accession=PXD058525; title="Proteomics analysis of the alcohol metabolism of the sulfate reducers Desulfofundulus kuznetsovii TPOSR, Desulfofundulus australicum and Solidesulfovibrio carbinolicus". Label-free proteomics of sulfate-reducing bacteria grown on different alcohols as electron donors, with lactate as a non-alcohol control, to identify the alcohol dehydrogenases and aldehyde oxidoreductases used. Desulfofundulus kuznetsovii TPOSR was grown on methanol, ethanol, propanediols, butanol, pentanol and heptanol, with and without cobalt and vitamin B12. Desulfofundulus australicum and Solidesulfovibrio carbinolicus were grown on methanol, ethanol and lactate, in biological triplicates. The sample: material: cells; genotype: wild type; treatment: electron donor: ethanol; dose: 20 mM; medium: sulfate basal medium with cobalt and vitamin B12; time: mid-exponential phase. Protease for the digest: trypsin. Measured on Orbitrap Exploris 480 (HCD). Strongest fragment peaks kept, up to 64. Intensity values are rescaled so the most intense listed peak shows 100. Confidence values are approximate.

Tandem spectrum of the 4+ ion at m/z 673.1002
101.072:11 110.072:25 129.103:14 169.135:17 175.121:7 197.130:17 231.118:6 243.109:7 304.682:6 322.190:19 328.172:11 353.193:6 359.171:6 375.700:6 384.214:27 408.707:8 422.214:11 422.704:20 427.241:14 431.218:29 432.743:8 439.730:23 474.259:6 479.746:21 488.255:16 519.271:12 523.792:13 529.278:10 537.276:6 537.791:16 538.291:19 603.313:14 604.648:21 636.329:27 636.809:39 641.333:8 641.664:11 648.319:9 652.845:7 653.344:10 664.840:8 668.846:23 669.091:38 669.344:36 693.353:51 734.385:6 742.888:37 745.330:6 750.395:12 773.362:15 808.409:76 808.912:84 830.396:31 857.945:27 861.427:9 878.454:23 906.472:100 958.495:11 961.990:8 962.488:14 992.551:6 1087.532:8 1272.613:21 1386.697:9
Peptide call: HGDKVVNQPVMVIGQEKGHGQEFR
How sure: secure
Alternatives: none in contention
PTMs: none
Elemental formula: C116H185N37O35S
Calculated monoisotopic mass: 2688.3555 Da
Mass error: +6.0 ppm
Cleavages seen: 13 of 23
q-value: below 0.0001
Observed mass: 2688.372 Da
Order taken from the database: H1-V5, V6-N7, G14-Q15, G18-E22
Fragment assignments:
101.072 11 imm(Q)
110.072 25 imm(H)
129.103 14 none
169.135 17 PV-CO internal
175.121 7 y1
197.130 17 PV internal
231.118 6 VM internal
243.109 7 NQ internal
304.682 6 none
322.190 19 y2
328.172 11 PVM internal
353.193 6 none
359.171 6 none
375.700 6 b7++
384.214 27 none
408.707 8 none
422.214 11 none
422.704 20 none
427.241 14 PVMV internal
431.218 29 b8-NH3++
432.743 8 none
439.730 23 b8++
474.259 6 none
479.746 21 y8++
488.255 16 b9++
519.271 12 b5-H2O
523.792 13 none
529.278 10 b10-NH3++
537.276 6 b5
537.791 16 b10++
538.291 19 b10++ M+1
603.313 14 b11++
604.648 21 y16+++
636.329 27 none
636.809 39 y11++
641.333 8 none
641.664 11 none
648.319 9 none
652.845 7 b12++
653.344 10 b12++ M+1
664.840 8 none
668.846 23 p-NH3++++
669.091 38 p-NH3++++ M+1
669.344 36 p-NH3++++ M+2
693.353 51 y12++
734.385 6 none
742.888 37 y13++
745.330 6 none
750.395 12 b7
773.362 15 none
808.409 76 y14++
808.912 84 y14++ M+1
830.396 31 y7
857.945 27 y15++
861.427 9 b8-NH3
878.454 23 b8
906.472 100 y16++
958.495 11 y8
961.990 8 y17-NH3++
962.488 14 y17-NH3++ M+1
992.551 6 none
1087.532 8 y9
1272.613 21 y11
1386.697 9 none